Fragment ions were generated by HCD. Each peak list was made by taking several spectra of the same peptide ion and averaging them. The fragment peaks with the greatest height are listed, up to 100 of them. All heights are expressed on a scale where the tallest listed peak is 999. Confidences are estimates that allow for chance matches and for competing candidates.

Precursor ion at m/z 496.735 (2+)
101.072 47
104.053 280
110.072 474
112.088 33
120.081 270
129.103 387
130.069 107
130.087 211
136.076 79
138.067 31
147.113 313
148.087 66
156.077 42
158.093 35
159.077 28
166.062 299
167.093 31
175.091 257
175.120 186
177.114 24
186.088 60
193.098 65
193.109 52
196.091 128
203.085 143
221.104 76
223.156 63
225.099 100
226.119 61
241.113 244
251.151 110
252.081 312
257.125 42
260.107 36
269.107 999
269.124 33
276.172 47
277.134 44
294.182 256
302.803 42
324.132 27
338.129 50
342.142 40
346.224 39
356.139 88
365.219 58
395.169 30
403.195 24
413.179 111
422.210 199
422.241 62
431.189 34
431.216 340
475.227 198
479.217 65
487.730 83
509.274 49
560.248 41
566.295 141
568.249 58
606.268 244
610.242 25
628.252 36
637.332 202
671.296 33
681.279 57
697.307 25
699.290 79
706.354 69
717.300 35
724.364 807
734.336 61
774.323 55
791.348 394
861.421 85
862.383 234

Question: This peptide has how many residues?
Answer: Peptide length = 10 residues.

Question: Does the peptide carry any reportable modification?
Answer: No, none.

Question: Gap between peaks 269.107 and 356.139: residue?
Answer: The difference is 87.032, which corresponds to serine (S), residue mass 87.032.

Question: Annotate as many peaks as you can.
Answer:
147.113: y1 +K
294.182: y2 +F
365.219: y3 +A
422.241: y4 +G
509.274: y5 +S
566.295: y6 +G
637.332: y7 +A
724.364: y8 +S
861.421: y9 +H
431.216: y9^2
269.107: b2 +MH
356.139: b3 +S
628.252: b7
699.290: b8 +A
129.103: y1-H2O
130.087: y1-NH3
276.172: y2-H2O
706.354: y8-H2O
422.210: y9-H2O^2
338.129: b3-H2O
610.242: b7-H2O
681.279: b8-H2O
241.113: a2
671.296: a8
487.730: precursor-H2O^2
159.077: internal-SA
225.099: internal-HS
104.053: imm. M
110.072: imm. H
120.081: imm. F

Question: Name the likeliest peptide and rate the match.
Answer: MHSAGSGAFK, firm

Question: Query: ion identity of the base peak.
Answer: m/z 269.107 corresponds to b2, i.e. the first 2 residues (MH), charge 1+.